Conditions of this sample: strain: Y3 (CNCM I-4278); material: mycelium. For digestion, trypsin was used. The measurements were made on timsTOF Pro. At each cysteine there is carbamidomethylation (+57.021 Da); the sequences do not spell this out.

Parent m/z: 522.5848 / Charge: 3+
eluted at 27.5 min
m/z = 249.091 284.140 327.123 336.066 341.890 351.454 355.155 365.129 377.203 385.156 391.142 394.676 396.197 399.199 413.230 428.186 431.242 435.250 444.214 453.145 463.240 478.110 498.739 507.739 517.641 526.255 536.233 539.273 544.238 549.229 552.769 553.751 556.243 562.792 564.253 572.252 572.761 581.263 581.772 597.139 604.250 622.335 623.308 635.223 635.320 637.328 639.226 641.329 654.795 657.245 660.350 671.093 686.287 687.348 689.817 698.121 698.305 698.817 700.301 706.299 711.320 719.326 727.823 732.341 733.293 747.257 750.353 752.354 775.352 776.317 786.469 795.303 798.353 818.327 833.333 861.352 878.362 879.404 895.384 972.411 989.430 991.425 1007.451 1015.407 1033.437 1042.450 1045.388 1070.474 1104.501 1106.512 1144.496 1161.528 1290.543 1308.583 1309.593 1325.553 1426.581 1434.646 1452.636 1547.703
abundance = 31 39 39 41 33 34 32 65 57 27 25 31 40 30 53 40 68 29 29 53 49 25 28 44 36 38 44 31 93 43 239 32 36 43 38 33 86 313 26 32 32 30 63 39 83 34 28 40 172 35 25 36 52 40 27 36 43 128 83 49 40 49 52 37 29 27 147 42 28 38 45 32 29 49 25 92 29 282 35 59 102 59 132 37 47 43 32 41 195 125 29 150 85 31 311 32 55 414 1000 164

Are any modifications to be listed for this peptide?
Modifications to report: none.

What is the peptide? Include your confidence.
IGSFGPQEDGFFHK 99%

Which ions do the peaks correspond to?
{"413.230": "y3-H2O", "431.242": "y3", "444.214": "b5-H2O", "544.238": "y9-NH3 2+", "552.769": "y9 2+", "572.252": "y10-H2O 2+", "572.761": "y10-NH3 2+", "581.263": "y10 2+", "635.320": "y5", "654.795": "y11 2+", "687.348": "b7", "689.817": "y12-NH3 2+", "698.305": "y12 2+", "732.341": "y6-H2O", "750.353": "y6", "879.404": "y7", "989.430": "y8-H2O", "1007.451": "y8", "1104.501": "y9", "1144.496": "y10-NH3", "1161.528": "y10", "1308.583": "y11", "1434.646": "y13-H2O", "1452.636": "y13"}

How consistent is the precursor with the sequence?
The calculated m/z is 522.5843, so the error is +1.0 ppm.

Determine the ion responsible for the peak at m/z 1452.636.
The peak at m/z 1452.636 comes from y13, that is, the last 13 residues (GSFGPQEDGFFHK), charge 1+.

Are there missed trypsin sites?
No missed sites.